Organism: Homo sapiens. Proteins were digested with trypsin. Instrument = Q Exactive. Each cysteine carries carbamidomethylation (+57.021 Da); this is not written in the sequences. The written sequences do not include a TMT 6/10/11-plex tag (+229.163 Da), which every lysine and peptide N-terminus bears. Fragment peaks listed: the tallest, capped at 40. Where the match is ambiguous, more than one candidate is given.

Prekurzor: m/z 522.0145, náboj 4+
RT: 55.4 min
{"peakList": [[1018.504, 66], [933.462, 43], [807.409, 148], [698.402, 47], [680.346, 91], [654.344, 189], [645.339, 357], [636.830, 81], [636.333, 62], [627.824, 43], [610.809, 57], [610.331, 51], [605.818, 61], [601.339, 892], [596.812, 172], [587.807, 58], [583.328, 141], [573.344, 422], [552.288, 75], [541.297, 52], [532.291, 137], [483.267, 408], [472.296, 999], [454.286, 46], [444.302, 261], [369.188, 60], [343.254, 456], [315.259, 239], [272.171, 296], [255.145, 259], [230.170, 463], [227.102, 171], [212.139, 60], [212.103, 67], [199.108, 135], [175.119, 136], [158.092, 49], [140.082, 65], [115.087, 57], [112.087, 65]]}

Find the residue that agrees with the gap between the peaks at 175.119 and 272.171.
The peaks are 97.052 apart, matching proline (P) with residue mass 97.053.

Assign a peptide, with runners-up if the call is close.
LEEPPELNRQS[+79.9663]PNPR
P(correct): 0.99

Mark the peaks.
Imm-R-NH3 112.087; y1-NH3 158.092; y1 175.119; internal-EP-CO 199.108; internal-PN 212.103; internal-EP 227.102; tag ion 230.170; y2-NH3 255.145; y2 272.171; a1 315.259; b1 343.254; y3-NH3 369.188; a2 444.302; b2-H2O 454.286; b2 472.296; y4 483.267; y9-H3PO4^2+ 532.291; y5-H3PO4 552.288; a3 573.344; b3-H2O 583.328; y10-H3PO4^2+ 596.812; b3 601.339; internal-PELNR 610.331; y11-H3PO4^2+ 645.339; y6-H3PO4 680.346

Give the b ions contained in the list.
b1, b2 and b3.